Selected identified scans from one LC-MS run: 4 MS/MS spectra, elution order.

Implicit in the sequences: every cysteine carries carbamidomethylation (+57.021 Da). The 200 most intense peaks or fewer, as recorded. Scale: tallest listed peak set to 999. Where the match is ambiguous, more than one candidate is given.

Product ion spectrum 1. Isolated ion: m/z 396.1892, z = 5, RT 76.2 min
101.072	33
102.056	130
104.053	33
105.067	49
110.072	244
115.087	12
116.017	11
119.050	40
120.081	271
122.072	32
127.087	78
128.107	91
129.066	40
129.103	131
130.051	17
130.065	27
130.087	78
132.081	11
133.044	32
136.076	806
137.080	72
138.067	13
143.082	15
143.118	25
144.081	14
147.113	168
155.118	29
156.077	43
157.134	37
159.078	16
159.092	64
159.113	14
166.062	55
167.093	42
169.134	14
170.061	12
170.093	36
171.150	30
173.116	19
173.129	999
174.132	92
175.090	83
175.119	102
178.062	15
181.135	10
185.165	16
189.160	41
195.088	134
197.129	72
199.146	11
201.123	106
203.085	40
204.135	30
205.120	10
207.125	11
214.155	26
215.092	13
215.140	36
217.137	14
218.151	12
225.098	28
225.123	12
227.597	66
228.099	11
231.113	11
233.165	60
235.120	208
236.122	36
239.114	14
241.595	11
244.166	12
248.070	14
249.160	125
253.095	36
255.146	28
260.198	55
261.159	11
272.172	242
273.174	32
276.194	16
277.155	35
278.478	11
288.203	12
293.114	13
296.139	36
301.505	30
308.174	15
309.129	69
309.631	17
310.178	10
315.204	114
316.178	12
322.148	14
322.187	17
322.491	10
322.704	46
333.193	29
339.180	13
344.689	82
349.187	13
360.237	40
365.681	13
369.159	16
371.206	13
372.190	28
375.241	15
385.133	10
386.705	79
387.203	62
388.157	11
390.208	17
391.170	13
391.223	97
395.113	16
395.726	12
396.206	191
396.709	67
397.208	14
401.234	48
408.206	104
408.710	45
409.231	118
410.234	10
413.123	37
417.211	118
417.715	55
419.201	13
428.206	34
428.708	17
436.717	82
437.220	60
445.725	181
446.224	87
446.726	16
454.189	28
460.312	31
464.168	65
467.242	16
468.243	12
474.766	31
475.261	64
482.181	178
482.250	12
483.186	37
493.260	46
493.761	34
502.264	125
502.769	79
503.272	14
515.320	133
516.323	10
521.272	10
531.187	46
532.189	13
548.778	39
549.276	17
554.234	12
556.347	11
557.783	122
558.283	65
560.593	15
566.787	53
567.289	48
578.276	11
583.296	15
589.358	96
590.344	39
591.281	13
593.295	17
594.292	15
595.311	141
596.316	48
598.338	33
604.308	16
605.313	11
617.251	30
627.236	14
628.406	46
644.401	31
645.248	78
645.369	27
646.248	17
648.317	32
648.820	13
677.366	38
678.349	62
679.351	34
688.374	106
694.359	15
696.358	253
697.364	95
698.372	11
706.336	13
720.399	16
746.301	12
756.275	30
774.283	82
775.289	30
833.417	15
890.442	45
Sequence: SIPHSCYEIGHTWHPR
Estimated confidence: 99%
Runners-up: nothing close
Formula: C88H125N27O24S
Calculated mass: 1975.9111 Da
Neutral mass: 1975.910 Da
Marked peaks:
* 173.129 = a_2
* 136.076 = imm Y
* 696.358 = y_5
* 110.072 = imm H
* 272.172 = y_2
* 235.120 = PH internal
* 445.725 = y_7²⁺
* 482.181 = PHSC internal
* 595.311 = y_4
* 195.088 = GH internal
* 102.056 = imm E
* 502.264 = y_8²⁺
* 557.783 = y_9-H2O²⁺
* 417.211 = y_6²⁺
* 409.231 = y_3
* 201.123 = b_2
* 408.206 = y_6-H2O²⁺
* 175.119 = y_1
* 391.223 = y_3-H2O
* 697.364 = y_5 isotope
* 174.132 = a_2 isotope
* 446.224 = y_7²⁺ isotope
* 436.717 = y_7-H2O²⁺
* 502.769 = y_8²⁺ isotope
* 645.248 = PHSCY internal
* 137.080 = imm Y isotope
* 558.283 = y_9-H2O²⁺ isotope
* 159.092 = imm W
* 678.349 = y_5-H2O
* 437.220 = y_7-H2O²⁺ isotope
* 417.715 = y_6²⁺ isotope
* 566.787 = y_9²⁺
* 596.316 = y_4 isotope
* 567.289 = y_9²⁺ isotope
* 493.260 = y_8-H2O²⁺
* 408.710 = y_6-H2O²⁺ isotope
* 890.442 = y_7
* 167.093 = GH-CO internal
* 483.186 = PHSC internal isotope
* 236.122 = PH internal isotope
* 493.761 = y_8-H2O²⁺ isotope
* 679.351 = y_5-H2O isotope
* 648.317 = y_10²⁺
* 273.174 = y_2 isotope
* 133.044 = imm C(cam)
* 225.098 = HS internal
* 255.146 = y_2-NH3
* 646.248 = PHSCY internal isotope
* 446.726 = y_7²⁺ 2nd isotope
* 308.174 = IGH internal
* 833.417 = y_6
* 560.593 = y_13³⁺
* 239.114 = HT internal
* 503.272 = y_8²⁺ 2nd isotope
* 248.070 = SC internal
* 293.114 = YE internal
* 648.820 = y_10²⁺ isotope
* 278.478 = y_6³⁺
* 207.125 = PH-CO internal
* 698.372 = y_5 2nd isotope
* 205.120 = y_3²⁺
* 410.234 = y_3 isotope

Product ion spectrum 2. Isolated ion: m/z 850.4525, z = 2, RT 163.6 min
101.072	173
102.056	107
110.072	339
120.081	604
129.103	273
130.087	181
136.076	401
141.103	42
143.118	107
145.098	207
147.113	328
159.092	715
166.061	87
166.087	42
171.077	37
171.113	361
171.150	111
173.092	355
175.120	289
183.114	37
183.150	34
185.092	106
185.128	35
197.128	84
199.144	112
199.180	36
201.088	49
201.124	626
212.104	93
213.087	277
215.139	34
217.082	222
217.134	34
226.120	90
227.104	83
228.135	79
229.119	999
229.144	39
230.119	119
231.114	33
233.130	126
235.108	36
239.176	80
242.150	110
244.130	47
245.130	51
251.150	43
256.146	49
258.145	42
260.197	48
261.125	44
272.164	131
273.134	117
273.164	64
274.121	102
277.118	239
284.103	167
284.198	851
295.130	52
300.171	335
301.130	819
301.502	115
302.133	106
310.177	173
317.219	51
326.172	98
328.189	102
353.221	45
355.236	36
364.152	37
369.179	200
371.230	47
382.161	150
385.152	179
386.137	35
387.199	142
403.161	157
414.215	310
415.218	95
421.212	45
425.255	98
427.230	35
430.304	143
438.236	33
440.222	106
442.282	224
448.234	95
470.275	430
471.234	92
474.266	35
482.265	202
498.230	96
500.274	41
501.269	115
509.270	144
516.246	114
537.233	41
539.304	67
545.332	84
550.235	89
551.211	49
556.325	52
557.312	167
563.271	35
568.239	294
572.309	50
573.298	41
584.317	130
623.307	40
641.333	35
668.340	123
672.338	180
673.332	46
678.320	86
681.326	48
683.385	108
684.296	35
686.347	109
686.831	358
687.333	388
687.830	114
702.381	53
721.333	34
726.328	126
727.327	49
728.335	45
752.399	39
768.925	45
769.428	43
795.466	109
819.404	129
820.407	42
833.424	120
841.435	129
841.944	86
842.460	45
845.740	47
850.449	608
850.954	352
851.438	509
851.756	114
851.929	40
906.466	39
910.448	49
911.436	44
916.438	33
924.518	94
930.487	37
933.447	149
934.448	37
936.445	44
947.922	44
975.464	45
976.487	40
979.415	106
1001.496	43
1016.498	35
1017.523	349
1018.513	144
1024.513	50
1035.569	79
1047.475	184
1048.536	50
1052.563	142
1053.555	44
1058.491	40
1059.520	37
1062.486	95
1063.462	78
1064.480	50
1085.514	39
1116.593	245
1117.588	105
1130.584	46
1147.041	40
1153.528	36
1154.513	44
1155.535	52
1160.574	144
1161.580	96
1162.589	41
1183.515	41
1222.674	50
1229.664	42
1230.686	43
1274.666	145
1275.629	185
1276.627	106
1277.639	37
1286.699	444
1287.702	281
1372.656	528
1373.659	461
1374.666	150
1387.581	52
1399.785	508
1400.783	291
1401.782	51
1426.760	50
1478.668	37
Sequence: YHLGLVSLDVELADR
Estimated confidence: 99%
Runners-up: nothing close
Formula: C76H122N20O24
Calculated mass: 1698.8941 Da
Neutral mass: 1698.890 Da
Marked peaks:
* 284.198 = LGL internal
* 301.130 = b_2
* 1399.785 = y_13
* 1286.699 = y_12
* 136.076 = imm Y
* 1017.523 = y_9
* 110.072 = imm H
* 414.215 = b_3
* 1400.783 = y_13 isotope
* 175.120 = y_1
* 1287.702 = y_12 isotope
* 1116.593 = y_10
* 509.270 = y_9²⁺
* 584.317 = b_5
* 273.134 = a_2
* 683.385 = b_6
* 102.056 = imm E
* 302.133 = b_2 isotope
* 1117.588 = y_10 isotope
* 328.189 = LDV internal
* 415.218 = VSLD internal
* 471.234 = b_4
* 702.381 = y_6
* 556.325 = a_5
* 1401.782 = y_13 2nd isotope
* 768.925 = y_14²⁺
* 769.428 = y_14²⁺ isotope
* 1229.664 = y_11
* 930.487 = y_8
* 474.266 = y_4

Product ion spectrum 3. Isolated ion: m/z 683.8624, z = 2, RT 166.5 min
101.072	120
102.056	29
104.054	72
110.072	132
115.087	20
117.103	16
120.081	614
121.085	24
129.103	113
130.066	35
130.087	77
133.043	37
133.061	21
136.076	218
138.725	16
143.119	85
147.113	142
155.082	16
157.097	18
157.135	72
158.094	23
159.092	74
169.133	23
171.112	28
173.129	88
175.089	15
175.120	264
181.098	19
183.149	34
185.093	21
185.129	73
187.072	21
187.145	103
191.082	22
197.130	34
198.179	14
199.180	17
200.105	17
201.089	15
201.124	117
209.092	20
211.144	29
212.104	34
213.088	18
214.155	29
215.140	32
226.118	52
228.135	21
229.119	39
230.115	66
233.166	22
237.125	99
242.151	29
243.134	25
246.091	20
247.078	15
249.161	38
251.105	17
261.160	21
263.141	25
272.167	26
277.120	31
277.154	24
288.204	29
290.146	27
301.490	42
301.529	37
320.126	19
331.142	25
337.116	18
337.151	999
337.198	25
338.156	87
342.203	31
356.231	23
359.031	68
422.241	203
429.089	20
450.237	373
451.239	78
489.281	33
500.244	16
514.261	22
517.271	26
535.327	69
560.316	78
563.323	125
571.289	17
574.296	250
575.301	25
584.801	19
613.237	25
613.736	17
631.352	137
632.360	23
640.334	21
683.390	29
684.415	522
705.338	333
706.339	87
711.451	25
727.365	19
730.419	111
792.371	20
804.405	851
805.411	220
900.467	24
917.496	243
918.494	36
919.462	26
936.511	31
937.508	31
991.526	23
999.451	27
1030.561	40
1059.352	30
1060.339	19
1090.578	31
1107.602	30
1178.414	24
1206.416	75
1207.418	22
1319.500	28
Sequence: (pyro)-QPQLIVMGNLDR
Estimated confidence: 99%
Runners-up: nothing close
Formula: C59H99N17O18S
Calculated mass: 1365.7075 Da
Neutral mass: 1365.710 Da
Marked peaks:
* 337.151 = b_3
* 804.405 = y_7
* 450.237 = b_4
* 705.338 = y_6
* 175.120 = y_1
* 574.296 = y_5
* 917.496 = y_8
* 805.411 = y_7 isotope
* 422.241 = a_4
* 563.323 = b_5
* 101.072 = imm Q
* 201.124 = LD-CO internal
* 706.339 = y_6 isotope
* 338.156 = b_3 isotope
* 451.239 = b_4 isotope
* 104.054 = imm M
* 535.327 = a_5
* 226.118 = PQ internal
* 229.119 = LD internal
* 918.494 = y_8 isotope
* 242.151 = QL internal
* 214.155 = QL-CO internal
* 290.146 = y_2
* 517.271 = y_4
* 575.301 = y_5 isotope
* 900.467 = y_8-NH3
* 158.094 = y_1-NH3
* 191.082 = b_2-H2O
* 228.135 = NL internal
* 209.092 = b_2
* 320.126 = b_3-NH3
* 181.098 = a_2
* 500.244 = y_4-NH3

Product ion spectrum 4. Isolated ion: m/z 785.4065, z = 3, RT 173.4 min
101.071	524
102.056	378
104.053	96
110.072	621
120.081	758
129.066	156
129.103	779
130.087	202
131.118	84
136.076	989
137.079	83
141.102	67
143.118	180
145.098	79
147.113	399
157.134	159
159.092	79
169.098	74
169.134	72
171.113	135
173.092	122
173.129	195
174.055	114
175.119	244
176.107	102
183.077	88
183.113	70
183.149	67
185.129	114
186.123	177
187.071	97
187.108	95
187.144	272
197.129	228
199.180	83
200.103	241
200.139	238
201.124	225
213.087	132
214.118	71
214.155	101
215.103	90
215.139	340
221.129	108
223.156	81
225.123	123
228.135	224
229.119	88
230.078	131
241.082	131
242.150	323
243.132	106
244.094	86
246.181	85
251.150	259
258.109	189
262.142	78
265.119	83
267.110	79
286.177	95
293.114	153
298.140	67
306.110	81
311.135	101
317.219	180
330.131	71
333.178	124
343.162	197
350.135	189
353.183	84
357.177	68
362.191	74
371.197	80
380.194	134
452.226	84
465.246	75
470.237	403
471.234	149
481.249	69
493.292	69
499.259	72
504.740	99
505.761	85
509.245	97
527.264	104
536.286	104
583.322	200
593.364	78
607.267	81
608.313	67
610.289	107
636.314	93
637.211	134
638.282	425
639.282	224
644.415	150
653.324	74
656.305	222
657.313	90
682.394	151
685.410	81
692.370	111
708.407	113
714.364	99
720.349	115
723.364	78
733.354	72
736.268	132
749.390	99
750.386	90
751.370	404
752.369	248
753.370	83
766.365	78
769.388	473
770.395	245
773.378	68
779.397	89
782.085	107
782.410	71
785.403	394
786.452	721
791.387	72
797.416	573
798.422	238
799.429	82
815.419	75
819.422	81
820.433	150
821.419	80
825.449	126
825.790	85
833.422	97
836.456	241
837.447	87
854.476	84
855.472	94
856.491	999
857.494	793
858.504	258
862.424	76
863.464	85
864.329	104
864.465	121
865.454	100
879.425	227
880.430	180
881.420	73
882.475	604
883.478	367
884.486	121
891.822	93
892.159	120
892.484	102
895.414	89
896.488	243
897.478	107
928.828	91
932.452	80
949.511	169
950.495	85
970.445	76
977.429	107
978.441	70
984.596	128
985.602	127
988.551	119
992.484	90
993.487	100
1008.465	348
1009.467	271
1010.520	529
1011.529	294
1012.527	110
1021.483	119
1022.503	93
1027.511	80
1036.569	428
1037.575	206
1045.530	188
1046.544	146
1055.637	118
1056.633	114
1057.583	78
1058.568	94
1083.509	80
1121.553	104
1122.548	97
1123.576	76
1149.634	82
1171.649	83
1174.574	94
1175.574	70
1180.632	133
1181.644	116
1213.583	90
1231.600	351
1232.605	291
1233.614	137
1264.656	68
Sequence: ELFHELIYEGINVDVIHADK
Estimated confidence: 99%
Runners-up: nothing close
Formula: C108H164N26O33
Calculated mass: 2353.1954 Da
Neutral mass: 2353.198 Da
Marked peaks:
* 136.076 = imm Y
* 129.103 = y_1-H2O
* 120.081 = imm F
* 110.072 = imm H
* 882.475 = b_7
* 797.416 = y_7
* 1010.520 = y_9
* 769.388 = b_6
* 751.370 = b_6-H2O
* 470.237 = y_4
* 147.113 = y_1
* 785.403 = p³⁺
* 102.056 = a_1
* 883.478 = b_7 isotope
* 1231.600 = b_10
* 215.139 = a_2
* 1011.529 = y_9 isotope
* 1232.605 = b_10 isotope
* 251.150 = IH internal
* 752.369 = b_6-H2O isotope
* 770.395 = b_6 isotope
* 896.488 = y_8
* 798.422 = y_7 isotope
* 200.139 = IN-CO internal
* 228.135 = IN internal
* 656.305 = b_5
* 130.087 = y_1-NH3
* 583.322 = y_5
* 350.135 = YEG internal
* 1045.530 = b_8
* 143.118 = GI-CO internal
* 186.123 = NV-CO internal
* 293.114 = YE internal
* 682.394 = y_6
* 1233.614 = b_10 2nd isotope
* 171.113 = GI internal
* 380.194 = HEL internal
* 1180.632 = y_11
* 333.178 = y_3
* 225.123 = b_2-H2O
* 864.465 = b_7-H2O
* 884.486 = b_7 2nd isotope
* 1181.644 = y_11 isotope
* 1012.527 = y_9 2nd isotope
* 243.132 = b_2
* 527.264 = b_4
* 993.487 = y_9-NH3
* 509.245 = b_4-H2O
* 187.071 = EG internal
* 187.108 = VD-CO internal
* 1174.574 = b_9
* 215.103 = VD internal
* 657.313 = b_5 isotope
* 1213.583 = b_10-H2O
* 779.397 = b_13²⁺
* 505.761 = y_9²⁺
* 452.226 = y_4-H2O
* 854.476 = a_7
* 753.370 = b_6-H2O 2nd isotope
* 265.119 = YE-CO internal
* 137.079 = imm Y isotope
* 799.429 = y_7 2nd isotope
* 223.156 = IH-CO internal
* 1027.511 = b_8-H2O
* 267.110 = HE internal
* 262.142 = y_2
* 465.246 = DVIH internal
* 214.118 = NV internal
* 1175.574 = b_9 isotope

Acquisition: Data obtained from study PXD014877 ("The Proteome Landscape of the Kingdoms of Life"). Experimental condition: organism: Gallus gallus; fraction: high-pH fraction 7. enzyme=trypsin. The spectra come from Q Exactive, and fragmentation was by HCD.